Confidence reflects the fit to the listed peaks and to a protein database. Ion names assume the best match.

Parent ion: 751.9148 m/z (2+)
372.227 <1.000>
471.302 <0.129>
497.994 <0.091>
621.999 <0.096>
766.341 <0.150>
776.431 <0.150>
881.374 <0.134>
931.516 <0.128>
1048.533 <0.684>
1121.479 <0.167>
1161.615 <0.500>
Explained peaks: 372.23: y4 | 776.43: y8 | 1048.53: y11 +GNT | 1161.62: y12 +L
Possible peptides:
- ELVLGNTFSAVPGAK - 0.90
Calculated mass: 1501.8140 Da
Precursor error: +0.7 ppm
Bonds covered: 4 of 14
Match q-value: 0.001
Termini: one end was not made by the enzyme

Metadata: The sample comes from Arabidopsis thaliana. The sample: strain: Col-0; time: 2.5 weeks growth; medium: soil, 16 hour photoperiod. Peptides were produced with trypsin as the protease. The mass spectrometer used for acquisition was Q Exactive.